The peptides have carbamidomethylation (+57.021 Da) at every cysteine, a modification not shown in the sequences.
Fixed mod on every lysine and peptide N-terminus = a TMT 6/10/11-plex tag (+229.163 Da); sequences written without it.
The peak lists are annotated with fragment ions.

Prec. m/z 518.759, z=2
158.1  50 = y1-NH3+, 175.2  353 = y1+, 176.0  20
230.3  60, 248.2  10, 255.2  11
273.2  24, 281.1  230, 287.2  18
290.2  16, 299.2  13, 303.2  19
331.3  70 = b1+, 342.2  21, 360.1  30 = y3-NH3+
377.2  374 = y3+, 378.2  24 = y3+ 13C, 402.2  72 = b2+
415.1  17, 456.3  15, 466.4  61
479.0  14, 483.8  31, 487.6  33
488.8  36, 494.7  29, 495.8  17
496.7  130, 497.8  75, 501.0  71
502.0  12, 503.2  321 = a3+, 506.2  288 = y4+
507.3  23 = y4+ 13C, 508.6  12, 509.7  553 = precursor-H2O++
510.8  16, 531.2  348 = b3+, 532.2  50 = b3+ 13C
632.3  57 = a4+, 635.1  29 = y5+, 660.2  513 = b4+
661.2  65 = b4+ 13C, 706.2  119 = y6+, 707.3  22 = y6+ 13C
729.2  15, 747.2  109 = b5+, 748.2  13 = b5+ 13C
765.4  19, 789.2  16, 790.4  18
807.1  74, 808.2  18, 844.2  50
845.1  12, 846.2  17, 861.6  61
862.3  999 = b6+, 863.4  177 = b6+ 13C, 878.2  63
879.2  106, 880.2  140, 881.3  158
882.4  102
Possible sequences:
1) TAEESDR [0.99]
Theoretical neutral mass: 1035.5036 Da; Explained intensity: 71%; Cleavages seen: 6 of 6; Protein match: Afadin (Afdn, Q9QZQ1); Position in protein: 1548-1554; Species: Mus musculus; Neutral mass: 1035.503 Da; Order not fixed by the main ion series: none

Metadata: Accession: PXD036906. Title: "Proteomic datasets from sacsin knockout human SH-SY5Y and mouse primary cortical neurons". The sample analysed here came from Mus musculus. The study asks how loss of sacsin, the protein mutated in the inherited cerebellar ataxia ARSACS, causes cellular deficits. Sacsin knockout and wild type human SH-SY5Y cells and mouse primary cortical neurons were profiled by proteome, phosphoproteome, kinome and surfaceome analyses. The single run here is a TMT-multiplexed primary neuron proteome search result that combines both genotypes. The proteins underwent trypsin digestion. Fragmentation method: CID. Fragment m/z values are accurate only to about 0.5.